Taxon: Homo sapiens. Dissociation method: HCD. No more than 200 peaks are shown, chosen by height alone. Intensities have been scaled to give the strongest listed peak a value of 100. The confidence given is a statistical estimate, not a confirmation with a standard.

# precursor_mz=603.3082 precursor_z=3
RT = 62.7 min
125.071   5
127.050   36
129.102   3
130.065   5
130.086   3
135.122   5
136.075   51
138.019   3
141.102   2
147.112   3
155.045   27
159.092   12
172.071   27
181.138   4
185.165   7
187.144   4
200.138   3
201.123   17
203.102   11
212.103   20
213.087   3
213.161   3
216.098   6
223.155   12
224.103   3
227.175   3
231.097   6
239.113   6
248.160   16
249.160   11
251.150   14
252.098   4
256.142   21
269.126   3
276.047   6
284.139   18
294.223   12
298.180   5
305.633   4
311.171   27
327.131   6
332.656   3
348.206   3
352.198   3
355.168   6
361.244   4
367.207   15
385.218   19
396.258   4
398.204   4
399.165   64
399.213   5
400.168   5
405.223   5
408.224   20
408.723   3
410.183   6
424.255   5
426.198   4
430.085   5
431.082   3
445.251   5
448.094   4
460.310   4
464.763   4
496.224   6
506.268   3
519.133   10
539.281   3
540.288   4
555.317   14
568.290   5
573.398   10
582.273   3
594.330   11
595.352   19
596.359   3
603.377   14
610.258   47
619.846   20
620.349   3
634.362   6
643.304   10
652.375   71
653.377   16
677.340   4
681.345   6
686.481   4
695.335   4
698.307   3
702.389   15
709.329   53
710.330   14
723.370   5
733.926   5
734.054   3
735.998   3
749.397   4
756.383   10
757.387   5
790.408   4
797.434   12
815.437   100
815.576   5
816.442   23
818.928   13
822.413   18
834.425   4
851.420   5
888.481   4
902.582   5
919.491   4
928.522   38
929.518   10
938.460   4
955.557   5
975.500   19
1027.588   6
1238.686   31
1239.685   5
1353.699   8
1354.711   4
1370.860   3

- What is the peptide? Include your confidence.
  1. GNPWDPNVLYGPLHTK - confident

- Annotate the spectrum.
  {"815.437": "y7", "652.375": "y6", "399.165": "internal-PWD", "709.329": "internal-PWDPNV", "136.075": "immonium Y", "610.258": "internal-PWDPN", "928.522": "y8", "1238.686": "y11", "172.071": "b2", "155.045": "b2-NH3", "311.171": "internal-PNV", "816.442": "y7 iso1", "256.142": "internal-PW-CO", "408.224": "y7 2+", "619.846": "y11 2+", "212.103": "internal-NP", "385.218": "y3", "595.352": "y5", "284.139": "internal-PW", "248.160": "y2", "653.377": "y6 iso1", "367.207": "y3-H2O", "251.150": "internal-LH", "710.330": "internal-PWDPNV iso1", "818.928": "y14 2+", "797.434": "y7-H2O", "223.155": "internal-LH-CO", "159.092": "immonium W", "929.518": "y8 iso1", "1353.699": "y12", "185.165": "internal-VL-CO", "327.131": "internal-DPN", "239.113": "internal-HT", "634.362": "y6-H2O", "1027.588": "y9", "1239.685": "y11 iso1", "400.168": "internal-PWD iso1", "424.255": "internal-PNVL", "298.180": "y5 2+", "405.223": "internal-GPLH", "399.213": "y7-H2O 2+", "426.198": "internal-DPNV", "464.763": "y8 2+", "1354.711": "y12 iso1", "252.098": "b3-NH3", "130.086": "y1-NH3", "213.087": "internal-DP", "596.359": "y5 iso1", "213.161": "internal-VL", "620.349": "y11 2+ iso1", "352.198": "internal-LHT", "147.112": "y1", "408.723": "y7 2+ iso1", "269.126": "b3", "129.102": "y1-H2O"}

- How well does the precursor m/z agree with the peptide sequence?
  We calculate m/z 603.3090, so the error is -1.4 ppm.

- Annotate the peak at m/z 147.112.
  The ion at m/z 147.112 is y1, corresponding to the last residue (K), charge 1+.

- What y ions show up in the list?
  y1, y2, y3, y5, y6, y7, y8, y9, y11, y12 and y14.

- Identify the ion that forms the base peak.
  The m/z 815.437 peak is y7, meaning the last 7 residues (YGPLHTK), charge 1+.